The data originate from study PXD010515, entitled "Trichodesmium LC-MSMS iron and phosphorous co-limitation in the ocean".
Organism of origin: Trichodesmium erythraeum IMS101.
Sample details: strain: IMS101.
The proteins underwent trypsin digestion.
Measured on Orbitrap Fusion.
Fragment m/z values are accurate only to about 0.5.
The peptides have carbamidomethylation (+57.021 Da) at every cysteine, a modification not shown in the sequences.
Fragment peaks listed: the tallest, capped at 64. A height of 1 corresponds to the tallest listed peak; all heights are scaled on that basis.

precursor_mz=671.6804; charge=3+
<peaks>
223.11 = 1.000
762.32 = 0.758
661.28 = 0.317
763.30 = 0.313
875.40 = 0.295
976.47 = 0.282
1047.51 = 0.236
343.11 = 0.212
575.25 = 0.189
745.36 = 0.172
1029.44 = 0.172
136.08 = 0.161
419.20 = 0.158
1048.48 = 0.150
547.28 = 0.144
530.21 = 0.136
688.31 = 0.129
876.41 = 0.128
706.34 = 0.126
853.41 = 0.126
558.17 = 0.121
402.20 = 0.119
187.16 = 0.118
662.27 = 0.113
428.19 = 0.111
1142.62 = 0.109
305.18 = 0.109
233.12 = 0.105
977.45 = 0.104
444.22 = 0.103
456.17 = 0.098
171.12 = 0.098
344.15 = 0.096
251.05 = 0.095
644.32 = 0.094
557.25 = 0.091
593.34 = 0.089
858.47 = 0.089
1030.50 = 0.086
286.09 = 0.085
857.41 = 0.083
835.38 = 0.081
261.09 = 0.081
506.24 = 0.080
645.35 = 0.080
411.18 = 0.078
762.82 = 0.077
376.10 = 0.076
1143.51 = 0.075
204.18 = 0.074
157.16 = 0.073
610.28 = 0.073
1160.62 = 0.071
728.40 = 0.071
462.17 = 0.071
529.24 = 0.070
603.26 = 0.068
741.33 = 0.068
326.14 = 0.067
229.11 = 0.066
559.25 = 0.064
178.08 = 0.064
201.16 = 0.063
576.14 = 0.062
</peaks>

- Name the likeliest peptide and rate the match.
  SYGGLDIFLATLTNQNTGK
ID confidence: 0.99
Could also be: none

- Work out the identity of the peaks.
  204.18 (y2), 305.18 (y3), 419.20 (y4), 547.28 (y5), 661.28 (y6), 762.32 (y7), 875.40 (y8), 976.47 (y9), 1047.51 (y10), 1160.62 (y11), 251.05 (b2), 593.34 (b6), 706.34 (b7), 187.16 (y2-NH3), 402.20 (y4-NH3), 529.24 (y5-H2O), 530.21 (y5-NH3), 644.32 (y6-NH3), 745.36 (y7-NH3), 857.41 (y8-H2O), 858.47 (y8-NH3), 1142.62 (y11-H2O), 233.12 (b2-H2O), 575.25 (b6-H2O), 688.31 (b7-H2O), 835.38 (b8-H2O), 223.11 (a2), 853.41 (b8 or y16++), 136.08 (Imm-Y), 576.14 (b6-H2O M+1), 662.27 (y6 M+1), 876.41 (y8 M+1), 977.45 (y9 M+1), 1048.48 (y10 M+1), 1143.51 (y11-H2O M+1)